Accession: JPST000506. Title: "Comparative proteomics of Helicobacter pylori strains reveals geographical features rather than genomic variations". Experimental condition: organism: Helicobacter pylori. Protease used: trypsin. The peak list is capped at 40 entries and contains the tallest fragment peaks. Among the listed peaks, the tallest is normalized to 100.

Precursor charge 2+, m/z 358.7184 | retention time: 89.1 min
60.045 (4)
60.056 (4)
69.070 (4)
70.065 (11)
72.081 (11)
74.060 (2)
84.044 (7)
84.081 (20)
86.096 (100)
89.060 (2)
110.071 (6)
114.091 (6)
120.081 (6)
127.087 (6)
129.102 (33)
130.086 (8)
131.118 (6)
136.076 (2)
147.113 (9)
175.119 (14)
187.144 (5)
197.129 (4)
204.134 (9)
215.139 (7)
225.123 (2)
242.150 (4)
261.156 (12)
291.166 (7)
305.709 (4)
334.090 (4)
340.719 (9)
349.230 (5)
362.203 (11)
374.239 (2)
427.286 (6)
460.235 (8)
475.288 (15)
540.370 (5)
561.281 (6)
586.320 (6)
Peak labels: 74.060 [imm(T)] | 84.044 [imm(Q-NH3)] | 84.081 [imm(K-NH3)] | 86.096 [imm(L/I)] | 129.102 [y1-H2O] | 130.086 [y1-NH3] | 147.113 [y1] | 187.144 [int. TI-CO] | 197.129 [int. TI-H2O] | 204.134 [y2] | 215.139 [int. TI] | 225.123 [b2-NH3] | 242.150 [b2] | 261.156 [y3] | 374.239 [y4] | 475.288 [y5] | 586.320 [y6-NH3]
Putative peptide: IQTIGGK, 99%
Modified residues: none; Formula: C31H57N9O10; Calculated monoisotopic mass: 715.4228 Da; Explained intensity: 63%; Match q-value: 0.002; Precursor neutral mass: 715.422 Da